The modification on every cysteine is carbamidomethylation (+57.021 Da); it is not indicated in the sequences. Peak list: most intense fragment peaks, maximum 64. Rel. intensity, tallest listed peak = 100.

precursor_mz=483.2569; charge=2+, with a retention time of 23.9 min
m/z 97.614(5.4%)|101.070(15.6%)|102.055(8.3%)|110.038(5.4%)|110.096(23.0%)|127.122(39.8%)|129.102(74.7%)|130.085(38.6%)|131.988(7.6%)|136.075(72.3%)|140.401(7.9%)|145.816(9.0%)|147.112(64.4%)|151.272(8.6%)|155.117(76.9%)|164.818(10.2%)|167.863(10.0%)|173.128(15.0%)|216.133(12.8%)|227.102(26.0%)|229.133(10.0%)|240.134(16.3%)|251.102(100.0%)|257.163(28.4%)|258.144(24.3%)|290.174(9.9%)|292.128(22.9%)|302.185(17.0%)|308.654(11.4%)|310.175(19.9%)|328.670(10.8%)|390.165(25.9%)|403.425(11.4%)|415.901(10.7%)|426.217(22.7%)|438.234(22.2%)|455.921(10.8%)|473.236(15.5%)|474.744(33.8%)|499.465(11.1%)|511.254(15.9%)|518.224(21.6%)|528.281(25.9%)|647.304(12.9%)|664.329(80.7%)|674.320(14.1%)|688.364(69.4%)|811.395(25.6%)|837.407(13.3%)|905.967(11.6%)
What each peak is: 101.07 is imm. Q | 102.06 is imm. E | 127.12 is a1 | 129.10 is y1-H2O | 130.09 is y1-NH3 | 136.08 is imm. Y | 147.11 is y1 | 155.12 is b1 | 227.10 is int. PE | 258.14 is y2-NH3 | 292.13 is int. YQ | 302.19 is b2 | 390.17 is int. PEY | 438.23 is y3 | 474.74 is p-NH3++ | 511.25 is b4-NH3 | 518.22 is int. PEYQ | 528.28 is b4 | 647.30 is y5-NH3 | 664.33 is y5 | 674.32 is b5-NH3 | 811.40 is y6
Suggested sequence: (+26.02)-KFPEYQK [90%]
Error: -2.7 ppm; Intensity explained: 60%; Bond coverage: 4 of 6; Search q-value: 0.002; From protein: Heme A synthase (ctaA, A5FA69); Protein positions: 65-71; Organism: Flavobacterium johnsoniae; Measured neutral mass: 964.499 Da

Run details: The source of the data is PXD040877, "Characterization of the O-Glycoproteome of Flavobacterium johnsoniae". The sample material stems from Flavobacterium johnsoniae UW101. Conditions of this sample: strain: UW101; extract: SDS-PAGE gel bands, trypsin digest. Digestion enzyme: trypsin. The measurements were made on Orbitrap Fusion Lumos.